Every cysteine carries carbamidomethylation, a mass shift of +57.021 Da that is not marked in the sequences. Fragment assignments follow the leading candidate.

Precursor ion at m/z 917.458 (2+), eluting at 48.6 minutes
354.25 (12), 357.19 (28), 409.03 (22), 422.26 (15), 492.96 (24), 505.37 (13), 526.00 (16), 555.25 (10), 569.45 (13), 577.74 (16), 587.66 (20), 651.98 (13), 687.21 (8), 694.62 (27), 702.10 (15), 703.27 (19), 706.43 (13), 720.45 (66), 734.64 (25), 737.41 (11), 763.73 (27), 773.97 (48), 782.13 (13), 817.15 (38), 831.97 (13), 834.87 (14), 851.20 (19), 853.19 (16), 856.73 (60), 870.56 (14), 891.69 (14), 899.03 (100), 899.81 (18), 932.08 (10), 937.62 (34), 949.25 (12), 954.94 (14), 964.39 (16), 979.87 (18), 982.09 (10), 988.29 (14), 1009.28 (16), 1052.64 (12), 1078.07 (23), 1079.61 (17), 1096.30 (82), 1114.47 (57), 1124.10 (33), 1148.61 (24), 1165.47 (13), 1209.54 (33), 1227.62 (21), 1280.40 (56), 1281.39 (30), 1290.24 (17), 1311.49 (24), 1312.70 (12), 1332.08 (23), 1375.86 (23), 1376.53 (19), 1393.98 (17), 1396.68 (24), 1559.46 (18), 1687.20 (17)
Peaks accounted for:
| m/z | ion |
|---|---|
| 422.26 | y(4) |
| 492.96 | y(5) |
| 703.27 | y(7)-NH3 |
| 720.45 | y(7) |
| 782.13 | b(7) |
| 853.19 | b(8) or y(16)(2+) |
| 964.39 | y(9)-NH3 |
| 1052.64 | y(10) |
| 1114.47 | b(10) |
| 1148.61 | y(11)-NH3 |
| 1165.47 | y(11) |
| 1209.54 | b(11)-H2O |
| 1227.62 | b(11) |
| 1280.40 | y(12) |
| 1281.39 | y(12) 13C |
Possible sequences:
1) EPEVVDLANFLNAM(+15.99)GAK (99%)
Modifications: oxidation on M14
Share of listed intensity explained: 27%
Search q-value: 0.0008
Measured neutral mass: 1832.901 Da

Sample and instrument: Protease for the digest: trypsin. Data were collected with CID fragmentation on LTQ Orbitrap. Fragment tolerance: 0.5 m/z.